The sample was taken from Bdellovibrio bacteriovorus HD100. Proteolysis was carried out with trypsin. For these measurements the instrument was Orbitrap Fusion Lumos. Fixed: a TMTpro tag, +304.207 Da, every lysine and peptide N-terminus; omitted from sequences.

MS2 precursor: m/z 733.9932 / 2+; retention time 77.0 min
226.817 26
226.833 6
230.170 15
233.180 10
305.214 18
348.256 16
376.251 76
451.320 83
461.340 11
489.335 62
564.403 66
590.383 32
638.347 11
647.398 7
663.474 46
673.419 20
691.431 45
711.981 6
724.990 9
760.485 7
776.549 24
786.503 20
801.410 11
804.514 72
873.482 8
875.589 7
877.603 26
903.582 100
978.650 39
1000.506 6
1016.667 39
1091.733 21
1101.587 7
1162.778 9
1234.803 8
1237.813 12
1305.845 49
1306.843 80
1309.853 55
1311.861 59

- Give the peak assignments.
  451.320 [y(1)], 564.403 [y(2)], 663.474 [y(3)], 776.549 [y(4)], 877.603 [y(5)], 978.650 [y(6)], 1091.733 [y(7)], 376.251 [b(1)], 489.335 [b(2)], 590.383 [b(3)], 691.431 [b(4)], 804.514 [b(5)], 903.582 [b(6)], 1016.667 [b(7)], 673.419 [b(4)-18], 786.503 [b(5)-18], 348.256 [a(1)], 461.340 [a(2)], 875.589 [a(6)], 724.990 [p-18(2+)], 305.214 [tag ion]

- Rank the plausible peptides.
    AITTLVIK (confidence 0.99)
Likely co-fragmented peptide: EFGYAQVEVVNDSALVR/3 at m/z 734.06, with 638.347 [b(3)], 801.410 [b(4)], 873.482 [y(8)], 1000.506 [b(6)], 1101.587 [y(10)]